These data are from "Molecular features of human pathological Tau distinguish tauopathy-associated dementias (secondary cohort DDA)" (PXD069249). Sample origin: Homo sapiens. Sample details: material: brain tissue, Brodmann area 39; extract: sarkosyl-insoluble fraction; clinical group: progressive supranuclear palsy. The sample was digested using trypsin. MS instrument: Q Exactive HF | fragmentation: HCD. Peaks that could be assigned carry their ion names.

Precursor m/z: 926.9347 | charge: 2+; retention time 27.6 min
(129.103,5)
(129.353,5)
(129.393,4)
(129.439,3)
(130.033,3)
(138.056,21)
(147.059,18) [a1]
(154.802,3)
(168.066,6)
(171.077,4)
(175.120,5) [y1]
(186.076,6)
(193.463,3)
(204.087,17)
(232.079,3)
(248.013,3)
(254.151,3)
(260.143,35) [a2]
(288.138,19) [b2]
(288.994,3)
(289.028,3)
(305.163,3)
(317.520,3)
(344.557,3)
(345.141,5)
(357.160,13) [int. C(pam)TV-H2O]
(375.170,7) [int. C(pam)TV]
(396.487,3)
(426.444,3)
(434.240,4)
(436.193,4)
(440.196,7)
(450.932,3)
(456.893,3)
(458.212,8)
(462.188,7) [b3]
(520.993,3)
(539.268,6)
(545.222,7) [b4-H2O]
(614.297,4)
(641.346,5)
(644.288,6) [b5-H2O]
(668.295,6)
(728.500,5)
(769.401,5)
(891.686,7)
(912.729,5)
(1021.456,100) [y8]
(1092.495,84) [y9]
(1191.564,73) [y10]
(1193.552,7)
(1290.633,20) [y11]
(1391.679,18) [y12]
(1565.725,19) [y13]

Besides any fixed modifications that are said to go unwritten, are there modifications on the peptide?
Yes, specifically propionamide on C1, propionamide on C3 and propionamide on C13.

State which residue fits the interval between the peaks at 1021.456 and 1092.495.
The step is 71.039; alanine (A) has residue mass 71.037 and matches it.

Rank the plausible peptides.
C(pam)IC(pam)TVVAPQQTMC(pam)SR (almost certain, 99%)